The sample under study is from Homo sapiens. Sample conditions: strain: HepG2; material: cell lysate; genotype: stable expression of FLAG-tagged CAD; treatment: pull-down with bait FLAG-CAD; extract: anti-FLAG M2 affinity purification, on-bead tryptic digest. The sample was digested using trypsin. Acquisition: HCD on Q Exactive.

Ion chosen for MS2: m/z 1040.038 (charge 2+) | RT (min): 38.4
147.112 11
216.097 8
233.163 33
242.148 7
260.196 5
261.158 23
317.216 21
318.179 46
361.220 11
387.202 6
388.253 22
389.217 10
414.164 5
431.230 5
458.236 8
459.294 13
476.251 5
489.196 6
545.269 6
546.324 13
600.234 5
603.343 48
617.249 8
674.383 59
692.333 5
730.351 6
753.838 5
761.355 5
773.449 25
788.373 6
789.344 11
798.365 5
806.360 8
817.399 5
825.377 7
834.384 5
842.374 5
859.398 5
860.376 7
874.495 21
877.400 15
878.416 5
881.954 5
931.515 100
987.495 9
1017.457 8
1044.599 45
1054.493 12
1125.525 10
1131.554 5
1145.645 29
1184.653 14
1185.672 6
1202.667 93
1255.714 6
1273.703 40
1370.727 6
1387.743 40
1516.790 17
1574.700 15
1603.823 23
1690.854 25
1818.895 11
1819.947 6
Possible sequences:
* FLGASSENAGTLGTVAGSAAGLK (confidence 0.99)
PTMs: none
Explained intensity: 84%
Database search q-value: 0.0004
From protein: Multifunctional protein CAD (CAD, P27708)
Protein positions: 1534-1556
Protein's organism: Homo sapiens
Specificity: one end was not made by the enzyme
Order not shown by the fragments: F1-L2
Annotation:
ion	m/z
y11	931.515
y14	1202.667
y8	674.383
y7	603.343
b3	318.179
y12	1044.599
y15	1273.703
y16	1387.743
a2	233.163
y13	1145.645
y19	1690.854
y9	773.449
b2	261.158
y18	1603.823
y4	388.253
y10	874.495
y3	317.216
y17	1516.790
b9	877.400
y14-18	1184.653
y6	546.324
y5	459.294
b8-17	789.344
a4	361.220
y1	147.112
y21	1818.895
b4	389.217
b8	806.360
internal GAS	216.097
b5-18	458.236
b11-18	1017.457
internal LGA	242.148
b9-17	860.376
b6-18	545.269
y16-17	1370.727
b5	476.251
y2	260.196